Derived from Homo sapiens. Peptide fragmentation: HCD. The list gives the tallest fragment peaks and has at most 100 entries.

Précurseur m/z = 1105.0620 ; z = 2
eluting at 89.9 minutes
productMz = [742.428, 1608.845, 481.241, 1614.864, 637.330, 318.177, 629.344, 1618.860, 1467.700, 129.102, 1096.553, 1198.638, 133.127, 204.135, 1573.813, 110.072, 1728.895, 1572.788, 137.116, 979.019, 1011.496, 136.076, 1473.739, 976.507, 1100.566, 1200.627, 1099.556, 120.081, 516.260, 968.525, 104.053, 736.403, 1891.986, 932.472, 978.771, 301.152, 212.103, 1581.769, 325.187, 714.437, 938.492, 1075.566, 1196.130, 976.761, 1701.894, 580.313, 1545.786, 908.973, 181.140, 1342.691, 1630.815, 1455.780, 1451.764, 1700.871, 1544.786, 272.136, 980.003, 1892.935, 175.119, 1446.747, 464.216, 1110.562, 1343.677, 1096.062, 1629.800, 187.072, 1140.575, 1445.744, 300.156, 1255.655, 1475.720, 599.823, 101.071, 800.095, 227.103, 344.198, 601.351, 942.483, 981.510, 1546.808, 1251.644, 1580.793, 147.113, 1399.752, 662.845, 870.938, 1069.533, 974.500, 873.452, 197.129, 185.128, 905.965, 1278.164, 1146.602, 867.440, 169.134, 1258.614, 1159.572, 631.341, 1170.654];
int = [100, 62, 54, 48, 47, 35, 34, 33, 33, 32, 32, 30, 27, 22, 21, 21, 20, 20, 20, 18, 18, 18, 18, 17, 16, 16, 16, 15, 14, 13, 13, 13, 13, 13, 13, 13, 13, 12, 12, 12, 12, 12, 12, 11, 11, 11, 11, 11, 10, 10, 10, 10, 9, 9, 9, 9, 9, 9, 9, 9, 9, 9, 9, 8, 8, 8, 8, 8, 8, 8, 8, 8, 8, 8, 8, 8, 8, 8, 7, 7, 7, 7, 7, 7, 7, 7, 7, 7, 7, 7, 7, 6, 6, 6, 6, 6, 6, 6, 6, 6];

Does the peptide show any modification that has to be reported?
No modifications to list.

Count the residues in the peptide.
A total of 20 residues.

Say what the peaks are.
104.05,Imm-M
129.10,y_1-H2O
136.08,Imm-Y
147.11,y_1
204.14,y_2
227.10,internal-PE
272.14,b_2
301.15,y_3-NH3
318.18,y_3
464.22,y_4-NH3
481.24,y_4
516.26,b_4
580.31,y_5
599.82,b_10++
601.35,a_5
629.34,b_5
637.33,y_6
662.85,b_12-H2O++
714.44,a_6
736.40,y_7
742.43,b_6
867.44,y_8
968.53,b_8
1011.50,y_10
1096.06,parent-H2O++
1096.55,parent-NH3++
1099.56,b_9
1100.57,b_9 isotope
1110.56,y_11
1198.64,b_10
1255.66,b_11
1342.69,b_12
1467.70,y_14
1473.74,b_13
1572.79,b_14
1580.79,y_15
1728.90,b_16

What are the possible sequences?
RDMIILPEMVGSMVGVYNGK
Certainty: 99%